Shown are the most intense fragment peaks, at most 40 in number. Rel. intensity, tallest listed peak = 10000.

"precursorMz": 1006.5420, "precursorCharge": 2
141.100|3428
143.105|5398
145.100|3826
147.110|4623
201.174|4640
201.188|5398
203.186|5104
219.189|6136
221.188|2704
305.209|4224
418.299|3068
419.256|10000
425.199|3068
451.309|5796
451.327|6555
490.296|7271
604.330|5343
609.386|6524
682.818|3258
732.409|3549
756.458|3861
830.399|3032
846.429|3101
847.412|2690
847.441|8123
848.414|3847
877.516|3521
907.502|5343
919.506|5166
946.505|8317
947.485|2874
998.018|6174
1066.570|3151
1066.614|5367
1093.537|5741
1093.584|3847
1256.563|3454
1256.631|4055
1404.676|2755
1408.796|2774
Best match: [+304.2054]-NANQDVFYFSAK[+304.2054]
ID confidence: near certain, 99%
Close rivals: none found
PTMs: an iTRAQ 8-plex tag on the N-terminus and an iTRAQ 8-plex tag on K12; Formula: C78[13C]14H138N22[15N]2O26; Precursor mass error: +3.5 ppm; Share of listed intensity explained: 44%; Bonds covered: 10 of 11; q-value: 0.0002; Observed mass: 2011.069 Da; Order not shown by the fragments: S10-A11
Explained peaks:
141.100|3428 [?]
143.105|5398 [?]
145.100|3826 [?]
147.110|4623 [?]
201.174|4640 [?]
201.188|5398 [?]
203.186|5104 [?]
219.189|6136 [?]
221.188|2704 [?]
305.209|4224 [?]
418.299|3068 [?]
419.256|10000 [b1+]
425.199|3068 [?]
451.309|5796 [?]
451.327|6555 [y1+]
490.296|7271 [b2+]
604.330|5343 [b3+]
609.386|6524 [y3+]
682.818|3258 [?]
732.409|3549 [b4+]
756.458|3861 [y4+]
830.399|3032 [b5-NH3+]
846.429|3101 [?]
847.412|2690 [b5+]
847.441|8123 [?]
848.414|3847 [?]
877.516|3521 [?]
907.502|5343 [?]
919.506|5166 [y5+]
946.505|8317 [b6+]
947.485|2874 [?]
998.018|6174 [parent-NH3++]
1066.570|3151 [y6+]
1066.614|5367 [?]
1093.537|5741 [b7+]
1093.584|3847 [?]
1256.563|3454 [?]
1256.631|4055 [b8+]
1404.676|2755 [?]
1408.796|2774 [?]

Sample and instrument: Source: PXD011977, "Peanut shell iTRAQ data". Sample origin: Arachis hypogaea. Sample details: run type: fraction series; material: shell; extract: high-pH reversed-phase peptide fraction; itraq channels: mixed treatment conditions. enzyme=trypsin. Instrument used: TripleTOF 5600.